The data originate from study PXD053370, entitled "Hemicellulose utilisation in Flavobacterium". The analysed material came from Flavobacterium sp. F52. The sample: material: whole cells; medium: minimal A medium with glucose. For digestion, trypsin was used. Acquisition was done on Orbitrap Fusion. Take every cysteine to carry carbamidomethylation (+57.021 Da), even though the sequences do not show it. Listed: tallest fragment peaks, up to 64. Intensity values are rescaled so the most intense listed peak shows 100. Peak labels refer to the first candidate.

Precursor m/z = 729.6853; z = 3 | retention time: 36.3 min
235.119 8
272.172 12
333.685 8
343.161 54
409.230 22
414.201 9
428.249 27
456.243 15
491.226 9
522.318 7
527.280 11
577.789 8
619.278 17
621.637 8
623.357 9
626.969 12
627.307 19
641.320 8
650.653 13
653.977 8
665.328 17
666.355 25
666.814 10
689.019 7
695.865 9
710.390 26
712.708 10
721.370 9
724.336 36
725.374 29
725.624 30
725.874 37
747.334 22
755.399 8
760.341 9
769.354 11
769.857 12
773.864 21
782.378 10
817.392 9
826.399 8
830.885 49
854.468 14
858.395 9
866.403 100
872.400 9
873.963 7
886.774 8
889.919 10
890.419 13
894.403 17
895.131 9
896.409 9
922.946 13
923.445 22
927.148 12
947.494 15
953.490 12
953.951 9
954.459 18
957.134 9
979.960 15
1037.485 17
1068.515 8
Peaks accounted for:
m/z 235.119: HP internal
m/z 272.172: y2+
m/z 343.161: b3+
m/z 409.230: y3+
m/z 428.249: a4+
m/z 456.243: b4+
m/z 522.318: y4+
m/z 527.280: b5+
m/z 623.357: y5+
m/z 641.320: b6+
m/z 666.814: y11++
m/z 710.390: y6+
m/z 724.336: y12++
m/z 773.864: y13++
m/z 830.885: y14++
m/z 866.403: y15++
m/z 922.946: y16++
m/z 923.445: y16++ 13C
m/z 953.490: y8+
m/z 979.960: y17++
m/z 1037.485: y18++
m/z 1068.515: y9+
Peptide call: LDNIANVDTYDGWSTIHPR - 99%
Mods: none
Elemental formula: C96H143N27O32
Calculated monoisotopic mass: 2186.0392 Da
Error: -2.4 ppm
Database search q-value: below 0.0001
Neutral mass: 2186.034 Da
Order not fixed by the main ion series: T9-Y10, G12-W13, P18-R19